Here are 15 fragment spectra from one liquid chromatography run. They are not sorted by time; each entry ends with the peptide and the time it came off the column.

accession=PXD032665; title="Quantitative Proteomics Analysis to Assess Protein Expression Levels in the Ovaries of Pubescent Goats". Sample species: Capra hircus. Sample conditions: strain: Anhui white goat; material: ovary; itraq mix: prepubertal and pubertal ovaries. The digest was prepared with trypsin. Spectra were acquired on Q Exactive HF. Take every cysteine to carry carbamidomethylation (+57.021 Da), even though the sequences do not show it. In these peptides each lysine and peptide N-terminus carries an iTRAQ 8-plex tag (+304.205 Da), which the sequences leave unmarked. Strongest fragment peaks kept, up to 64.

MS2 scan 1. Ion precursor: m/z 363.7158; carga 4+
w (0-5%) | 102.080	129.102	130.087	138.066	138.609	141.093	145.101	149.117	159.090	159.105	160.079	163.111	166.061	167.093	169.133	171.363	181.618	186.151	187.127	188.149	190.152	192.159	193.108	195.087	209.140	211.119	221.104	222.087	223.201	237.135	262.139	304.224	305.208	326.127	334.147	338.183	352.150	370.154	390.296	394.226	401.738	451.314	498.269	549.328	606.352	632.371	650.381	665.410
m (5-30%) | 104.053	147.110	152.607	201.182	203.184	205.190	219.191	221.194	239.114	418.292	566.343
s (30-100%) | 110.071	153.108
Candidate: LMTHVDK (0.99)
Fragment matches: 104.053 (imm(M)), 110.071 (imm(H)), 305.208 (cleaved tag), 338.183 (int(THV)), 370.154 (int(MTH)), 390.296 (a1), 394.226 (b4 2+), 401.738 (y4 2+), 418.292 (b1), 451.314 (y1), 549.328 (b2), 566.343 (y2), 632.371 (b3-H2O), 650.381 (b3), 665.410 (y3)
Retention time: 30.6 min

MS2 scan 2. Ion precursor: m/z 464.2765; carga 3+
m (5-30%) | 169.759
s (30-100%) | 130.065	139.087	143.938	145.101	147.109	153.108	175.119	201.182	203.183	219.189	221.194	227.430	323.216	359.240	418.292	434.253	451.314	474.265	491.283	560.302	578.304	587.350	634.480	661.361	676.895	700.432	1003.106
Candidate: EGSIILDAIR (0.99)
Fragment matches: 175.119 (y1), 359.240 (y3), 434.253 (b1), 474.265 (y4), 491.283 (b2), 560.302 (b3-H2O), 578.304 (b3), 587.350 (y5), 700.432 (y6)
Retention time: 49.5 min

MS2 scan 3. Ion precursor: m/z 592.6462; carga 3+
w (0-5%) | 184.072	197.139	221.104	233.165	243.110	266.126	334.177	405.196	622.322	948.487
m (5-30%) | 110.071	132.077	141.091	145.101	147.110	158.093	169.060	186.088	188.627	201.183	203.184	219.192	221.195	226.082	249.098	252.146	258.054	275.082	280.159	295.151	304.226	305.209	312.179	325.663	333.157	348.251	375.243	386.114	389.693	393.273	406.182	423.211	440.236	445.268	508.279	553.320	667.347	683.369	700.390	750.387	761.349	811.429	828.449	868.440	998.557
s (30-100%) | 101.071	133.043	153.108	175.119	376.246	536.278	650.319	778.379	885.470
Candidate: ACNQLGQFLQHR (0.99)
Fragment matches: 101.071 (imm(Q)), 110.071 (imm(H)), 133.043 (imm(C(cam))), 158.093 (y1-NH3), 175.119 (y1), 186.088 (int(GQ)), 243.110 (int(NQ)), 266.126 (int(QH)), 275.082 (int(CN)), 295.151 (y2-NH3), 312.179 (y2), 333.157 (int(GQF)), 348.251 (a1), 376.246 (b1), 423.211 (y3-NH3), 440.236 (y3), 508.279 (a2), 536.278 (b2), 553.320 (y4), 622.322 (a3), 650.319 (b3), 683.369 (y5-NH3), 700.390 (y5), 750.387 (a4), 761.349 (b4-NH3), 778.379 (b4), 811.429 (y6-NH3), 828.449 (y6), 868.440 (y7-NH3), 885.470 (y7), 948.487 (b6), 998.557 (y8)
Retention time: 39.4 min

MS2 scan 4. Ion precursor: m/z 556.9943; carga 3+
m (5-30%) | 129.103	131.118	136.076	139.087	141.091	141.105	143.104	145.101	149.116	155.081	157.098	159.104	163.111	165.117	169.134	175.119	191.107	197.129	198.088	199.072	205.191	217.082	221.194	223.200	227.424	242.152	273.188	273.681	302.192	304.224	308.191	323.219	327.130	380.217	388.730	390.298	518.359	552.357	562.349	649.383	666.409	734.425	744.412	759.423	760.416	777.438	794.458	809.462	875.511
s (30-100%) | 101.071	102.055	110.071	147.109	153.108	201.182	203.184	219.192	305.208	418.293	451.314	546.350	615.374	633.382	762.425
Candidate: LQSEIQNTK (0.99)
Fragment matches: 101.071 (imm(Q)), 102.055 (imm(E)), 305.208 (cleaved tag), 388.730 (y4-H2O 2+), 390.298 (a1), 418.293 (b1), 451.314 (y1), 518.359 (a2), 546.350 (b2), 552.357 (y2), 615.374 (b3-H2O), 633.382 (b3), 649.383 (y3-NH3), 666.409 (y3), 734.425 (a4), 744.412 (b4-H2O), 762.425 (b4), 777.438 (y4-NH3), 794.458 (y4), 875.511 (b5)
Retention time: 33.5 min

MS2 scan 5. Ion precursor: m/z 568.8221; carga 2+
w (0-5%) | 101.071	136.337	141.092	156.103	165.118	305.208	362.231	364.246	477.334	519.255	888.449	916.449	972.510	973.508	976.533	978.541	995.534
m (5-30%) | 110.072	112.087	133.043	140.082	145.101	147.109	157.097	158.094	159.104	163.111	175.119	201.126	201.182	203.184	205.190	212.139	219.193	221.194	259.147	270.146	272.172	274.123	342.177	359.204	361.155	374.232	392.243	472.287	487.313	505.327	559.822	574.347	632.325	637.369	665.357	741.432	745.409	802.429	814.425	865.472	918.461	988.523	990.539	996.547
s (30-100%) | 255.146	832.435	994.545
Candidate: SLCISPR (0.99)
Fragment matches: 112.087 (imm(R-NH3)), 133.043 (imm(C(cam))), 158.094 (y1-NH3), 175.119 (y1), 255.146 (y2-NH3), 272.172 (y2), 342.177 (y3-NH3), 359.204 (y3), 361.155 (int(CIS)), 364.246 (a1), 392.243 (b1), 472.287 (y4), 477.334 (a2), 487.313 (b2-H2O), 505.327 (b2), 559.822 (prec-H2O 2+), 632.325 (y5), 637.369 (a3), 665.357 (b3), 745.409 (y6), 865.472 (b5)
Retention time: 31.3 min

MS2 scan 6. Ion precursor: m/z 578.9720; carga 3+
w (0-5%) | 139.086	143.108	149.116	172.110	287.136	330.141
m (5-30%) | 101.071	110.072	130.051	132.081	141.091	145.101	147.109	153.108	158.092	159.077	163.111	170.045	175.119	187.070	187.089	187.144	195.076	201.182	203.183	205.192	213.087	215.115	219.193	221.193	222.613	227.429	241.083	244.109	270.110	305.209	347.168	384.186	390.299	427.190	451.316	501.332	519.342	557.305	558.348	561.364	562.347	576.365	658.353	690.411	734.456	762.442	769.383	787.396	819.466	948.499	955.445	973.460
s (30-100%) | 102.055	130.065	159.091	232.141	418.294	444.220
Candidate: ITGWGEETLPDGR (0.99)
Fragment matches: 102.055 (imm(E)), 158.092 (y1-NH3), 159.077 (int(TG)), 159.091 (imm(W)), 175.119 (y1), 187.070 (int(GE)), 213.087 (int(PD)), 215.115 (y2-NH3), 222.613 (y4 2+), 232.141 (y2), 244.109 (int(GW)), 270.110 (int(PDG)), 330.141 (y3-NH3), 347.168 (y3), 390.299 (a1), 418.294 (b1), 427.190 (y4-NH3), 444.220 (y4), 501.332 (b2-H2O), 519.342 (b2), 557.305 (y5), 558.348 (b3-H2O), 576.365 (b3), 658.353 (y6), 762.442 (b4), 769.383 (y7-H2O), 787.396 (y7), 819.466 (b5), 948.499 (b6), 955.445 (y9-H2O), 973.460 (y9)
Retention time: 44.1 min

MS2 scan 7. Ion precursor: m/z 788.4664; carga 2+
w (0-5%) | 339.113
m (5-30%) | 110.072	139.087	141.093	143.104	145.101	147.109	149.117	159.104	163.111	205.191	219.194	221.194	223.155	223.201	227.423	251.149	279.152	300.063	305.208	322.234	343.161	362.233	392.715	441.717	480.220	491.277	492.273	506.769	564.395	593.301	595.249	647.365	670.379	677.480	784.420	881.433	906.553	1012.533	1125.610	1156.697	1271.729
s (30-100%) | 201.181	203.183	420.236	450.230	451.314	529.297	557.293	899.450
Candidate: DHINDIIK (0.99)
Fragment matches: 110.072 (imm(H)), 223.155 (int(HI-CO)), 251.149 (int(HI)), 305.208 (cleaved tag), 343.161 (int(IND)), 392.715 (b4 2+), 420.236 (b1), 441.717 (b5-NH3 2+), 450.230 (b5 2+), 451.314 (y1), 480.220 (int(HIND)), 506.769 (b6 2+), 529.297 (a2), 557.293 (b2), 564.395 (y2), 670.379 (b3), 677.480 (y3), 784.420 (b4), 881.433 (b5-H2O), 899.450 (b5), 906.553 (y5), 1012.533 (b6), 1125.610 (b7), 1156.697 (y7)
Retention time: 32.6 min

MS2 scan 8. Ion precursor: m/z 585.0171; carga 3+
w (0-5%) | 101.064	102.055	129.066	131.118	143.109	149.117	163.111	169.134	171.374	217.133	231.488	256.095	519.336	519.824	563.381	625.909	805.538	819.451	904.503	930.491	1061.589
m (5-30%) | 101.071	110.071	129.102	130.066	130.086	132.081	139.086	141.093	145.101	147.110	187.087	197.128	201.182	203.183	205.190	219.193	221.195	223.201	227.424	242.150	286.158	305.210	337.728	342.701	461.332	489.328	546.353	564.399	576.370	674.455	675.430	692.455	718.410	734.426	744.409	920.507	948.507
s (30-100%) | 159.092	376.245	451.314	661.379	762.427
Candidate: ALGDTWLQIK (0.99)
Fragment matches: 101.071 (imm(Q)), 159.092 (imm(W)), 242.150 (int(LQ)), 305.210 (cleaved tag), 376.245 (b1), 451.314 (y1), 461.332 (a2), 489.328 (b2), 546.353 (b3), 564.399 (y2), 661.379 (b4), 675.430 (y3-NH3), 692.455 (y3), 734.426 (a5), 744.409 (b5-H2O), 762.427 (b5), 805.538 (y4), 920.507 (a6), 930.491 (b6-H2O), 948.507 (b6), 1061.589 (b7)
Retention time: 50.0 min

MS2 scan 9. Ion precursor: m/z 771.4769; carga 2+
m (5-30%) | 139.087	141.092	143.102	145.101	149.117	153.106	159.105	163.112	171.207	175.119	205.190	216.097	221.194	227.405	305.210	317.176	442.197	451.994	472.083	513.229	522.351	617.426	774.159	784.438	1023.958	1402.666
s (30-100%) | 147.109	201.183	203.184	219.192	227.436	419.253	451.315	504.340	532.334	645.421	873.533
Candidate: NILIDFAK (0.99)
Fragment matches: 305.210 (cleaved tag), 419.253 (b1), 451.315 (y1), 504.340 (a2), 522.351 (y2), 532.334 (b2), 617.426 (a3), 645.421 (b3), 784.438 (y4), 873.533 (b5)
Retention time: 50.6 min

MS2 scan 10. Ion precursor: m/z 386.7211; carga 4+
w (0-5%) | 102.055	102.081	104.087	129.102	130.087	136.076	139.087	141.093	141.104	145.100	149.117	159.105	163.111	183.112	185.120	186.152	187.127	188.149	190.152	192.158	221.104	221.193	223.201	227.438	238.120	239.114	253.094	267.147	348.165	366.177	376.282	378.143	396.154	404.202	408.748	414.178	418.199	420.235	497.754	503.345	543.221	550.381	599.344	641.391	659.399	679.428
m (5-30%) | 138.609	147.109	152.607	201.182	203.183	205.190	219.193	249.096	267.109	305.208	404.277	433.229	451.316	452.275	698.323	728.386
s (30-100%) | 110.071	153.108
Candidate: FFEHEVK (0.99)
Fragment matches: 102.055 (imm(E)), 110.071 (imm(H)), 348.165 (int(HEV-H2O)), 366.177 (int(HEV)), 408.748 (y4 2+), 414.178 (int(FEH)), 433.229 (b4 2+), 451.316 (y1), 452.275 (b1), 497.754 (b5 2+), 543.221 (int(FEHE)), 550.381 (y2), 599.344 (b2), 679.428 (y3), 728.386 (b3)
Retention time: 35.7 min

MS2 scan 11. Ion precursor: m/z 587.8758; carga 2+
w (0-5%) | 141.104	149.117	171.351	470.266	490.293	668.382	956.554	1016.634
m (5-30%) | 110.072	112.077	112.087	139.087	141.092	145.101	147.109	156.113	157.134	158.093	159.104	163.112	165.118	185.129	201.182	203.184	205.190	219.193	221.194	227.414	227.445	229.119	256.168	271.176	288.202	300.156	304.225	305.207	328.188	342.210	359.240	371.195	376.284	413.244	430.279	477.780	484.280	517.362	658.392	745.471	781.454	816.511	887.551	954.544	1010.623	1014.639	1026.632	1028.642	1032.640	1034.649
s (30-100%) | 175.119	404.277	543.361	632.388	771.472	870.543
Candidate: VLDLAALR (0.99)
Fragment matches: 112.087 (imm(R-NH3)), 157.134 (int(LA-CO)), 158.093 (y1-NH3), 175.119 (y1), 185.129 (int(LA)), 229.119 (int(LD)), 271.176 (y2-NH3), 288.202 (y2), 300.156 (int(DLA)), 342.210 (y3-NH3), 359.240 (y3), 371.195 (int(DLAA)), 376.284 (a1), 404.277 (b1), 430.279 (y4), 517.362 (b2), 543.361 (y5), 632.388 (b3), 658.392 (y6), 745.471 (b4), 771.472 (y7), 816.511 (b5), 887.551 (b6)
Retention time: 51.9 min

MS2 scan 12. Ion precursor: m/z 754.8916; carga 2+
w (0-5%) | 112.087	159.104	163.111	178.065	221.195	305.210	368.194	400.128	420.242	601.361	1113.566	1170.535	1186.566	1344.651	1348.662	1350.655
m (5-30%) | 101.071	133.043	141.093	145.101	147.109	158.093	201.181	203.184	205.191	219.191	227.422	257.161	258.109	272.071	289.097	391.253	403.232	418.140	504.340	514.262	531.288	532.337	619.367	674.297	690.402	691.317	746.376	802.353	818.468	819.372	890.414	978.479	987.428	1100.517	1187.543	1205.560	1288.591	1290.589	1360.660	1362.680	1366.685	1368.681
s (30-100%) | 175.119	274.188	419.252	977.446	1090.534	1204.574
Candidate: NLSAQCQEVR (0.99)
Fragment matches: 101.071 (imm(Q)), 112.087 (imm(R-NH3)), 133.043 (imm(C(cam))), 158.093 (y1-NH3), 175.119 (y1), 257.161 (y2-NH3), 258.109 (int(QE)), 274.188 (y2), 289.097 (int(QC)), 305.210 (cleaved tag), 400.128 (int(CQE-H2O)), 403.232 (y3), 418.140 (int(CQE)), 419.252 (b1), 504.340 (a2), 514.262 (y4-NH3), 531.288 (y4), 532.337 (b2), 601.361 (b3-H2O), 619.367 (b3), 674.297 (y5-NH3), 690.402 (b4), 691.317 (y5), 746.376 (prec-NH3 2+), 802.353 (y6-NH3), 818.468 (b5), 819.372 (y6), 890.414 (y7), 977.446 (y8), 978.479 (b6), 1090.534 (y9)
Retention time: 25.1 min

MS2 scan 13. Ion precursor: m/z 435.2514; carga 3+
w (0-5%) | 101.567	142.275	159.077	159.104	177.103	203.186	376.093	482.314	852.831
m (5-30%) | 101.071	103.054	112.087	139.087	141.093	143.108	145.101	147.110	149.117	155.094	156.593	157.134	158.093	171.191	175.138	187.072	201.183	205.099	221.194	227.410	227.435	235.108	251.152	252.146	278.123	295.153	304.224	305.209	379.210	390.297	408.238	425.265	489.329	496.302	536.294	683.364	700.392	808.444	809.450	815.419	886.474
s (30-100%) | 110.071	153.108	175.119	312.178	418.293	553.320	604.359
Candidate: LADFGALHR (0.99)
Fragment matches: 110.071 (imm(H)), 112.087 (imm(R-NH3)), 156.593 (y2 2+), 158.093 (y1-NH3), 159.077 (int(AD-CO)), 175.119 (y1), 177.103 (int(FG-CO)), 187.072 (int(AD)), 205.099 (int(FG)), 251.152 (int(LH)), 295.153 (y2-NH3), 312.178 (y2), 379.210 (int(GALH)), 390.297 (a1), 408.238 (y3-NH3), 418.293 (b1), 425.265 (y3), 489.329 (b2), 496.302 (y4), 536.294 (y5-NH3), 553.320 (y5), 604.359 (b3), 683.364 (y6-NH3), 700.392 (y6), 808.444 (b5), 809.450 (b5 isotope), 815.419 (y7)
Retention time: 40.2 min

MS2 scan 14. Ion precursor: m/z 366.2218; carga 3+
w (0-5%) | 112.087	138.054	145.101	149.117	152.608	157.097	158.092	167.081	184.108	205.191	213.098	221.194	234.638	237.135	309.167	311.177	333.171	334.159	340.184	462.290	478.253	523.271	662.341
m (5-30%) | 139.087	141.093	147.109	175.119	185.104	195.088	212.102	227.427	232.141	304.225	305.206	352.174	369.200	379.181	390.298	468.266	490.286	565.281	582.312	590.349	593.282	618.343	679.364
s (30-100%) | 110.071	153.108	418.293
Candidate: LPNVHGR (0.99)
Fragment matches: 110.071 (imm(H)), 112.087 (imm(R-NH3)), 158.092 (y1-NH3), 175.119 (y1), 184.108 (int(PN-CO)), 185.104 (y3 2+), 195.088 (int(HG)), 212.102 (int(PN)), 232.141 (y2), 234.638 (y4 2+), 237.135 (int(VH)), 340.184 (y6 2+), 352.174 (y3-NH3), 369.200 (y3), 390.298 (a1), 418.293 (b1), 468.266 (y4), 565.281 (y5-NH3), 582.312 (y5), 662.341 (y6-NH3), 679.364 (y6)
Retention time: 24.9 min

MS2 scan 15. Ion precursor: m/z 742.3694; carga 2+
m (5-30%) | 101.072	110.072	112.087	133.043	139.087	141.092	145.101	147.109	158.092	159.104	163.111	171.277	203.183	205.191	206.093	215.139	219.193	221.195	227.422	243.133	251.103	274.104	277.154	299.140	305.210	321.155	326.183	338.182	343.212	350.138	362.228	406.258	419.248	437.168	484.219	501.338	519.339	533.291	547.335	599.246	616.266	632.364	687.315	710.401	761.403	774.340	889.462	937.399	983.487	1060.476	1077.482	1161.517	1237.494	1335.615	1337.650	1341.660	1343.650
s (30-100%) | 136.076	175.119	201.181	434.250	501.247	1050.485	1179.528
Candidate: EIYSADYYR (0.99)
Fragment matches: 112.087 (imm(R-NH3)), 136.076 (imm(Y)), 158.092 (y1-NH3), 175.119 (y1), 251.103 (int(YS)), 274.104 (int(SAD)), 277.154 (int(IY)), 305.210 (cleaved tag), 321.155 (y2-NH3), 338.182 (y2), 406.258 (a1), 434.250 (b1), 437.168 (int(YSAD)), 484.219 (y3-NH3), 501.247 (y3), 519.339 (a2), 547.335 (b2), 599.246 (y4-NH3), 616.266 (y4), 687.315 (y5), 710.401 (b3), 774.340 (y6), 937.399 (y7), 983.487 (b6), 1050.485 (y8)
Retention time: 35.2 min